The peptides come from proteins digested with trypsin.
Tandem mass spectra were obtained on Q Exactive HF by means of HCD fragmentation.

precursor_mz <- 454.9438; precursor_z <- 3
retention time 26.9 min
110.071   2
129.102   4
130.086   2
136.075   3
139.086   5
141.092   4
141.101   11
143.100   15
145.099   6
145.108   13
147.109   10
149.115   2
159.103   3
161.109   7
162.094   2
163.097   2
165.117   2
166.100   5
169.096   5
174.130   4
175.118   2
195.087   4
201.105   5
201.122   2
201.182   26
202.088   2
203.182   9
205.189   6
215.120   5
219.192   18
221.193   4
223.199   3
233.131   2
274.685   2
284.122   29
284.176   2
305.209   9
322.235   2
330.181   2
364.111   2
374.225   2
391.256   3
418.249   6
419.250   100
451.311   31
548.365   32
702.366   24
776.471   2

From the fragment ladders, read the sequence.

Converting the precursor at m/z 454.9438 (3+) to neutral mass gives 1361.810 Da.

y ladder from the C-terminus, baseline water + proton = 19.018:
y1 451.311: +432.293 = K(+304.21)
y2 548.365: +97.054 = P
y4 776.471: +228.106 = possibly D + L/I, or E + V, or M + P
The last y ion falls 586.35 short of MH+, which corresponds to a gap (residues unknown)

b series, N-terminal end first, starting from the mass of a proton (1.007):
b1 419.250: +418.243 = N with the terminal +304.21
b(n) 702.366: +283.116 = possibly P + W
Delta mass, final b ion to full peptide (MH+ minus water): 642.44 = a gap (residues unknown)

b 419.250 plus y 776.471 differs from the neutral mass plus two protons by 168.10 = possibly A + P
b 702.366 plus y 776.471 differs from the neutral mass plus two protons by 115.01 = D
b 702.366 plus y 548.365 differs from the neutral mass plus two protons by 113.09 = L/I

Partial sequence: [iTRAQ8plex]-N[gap 168.10]DLPK[iTRAQ8plex]. Each L may be isoleucine.

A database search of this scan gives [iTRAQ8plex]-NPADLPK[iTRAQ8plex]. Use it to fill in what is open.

The gap of 168.10 is PA, calculated 168.090.
The peptide's calculated mass is 1361.813 Da.

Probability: 98%
Identified fragments: 141.101 (internal-PA-CO); 169.096 (internal-PA); 274.685 (y(2)++); 284.122 (internal-PAD); 305.209 (tag ion); 391.256 (a(1)); 419.250 (b(1)); 451.311 (y(1)); 548.365 (y(2)); 702.366 (b(4)); 776.471 (y(4))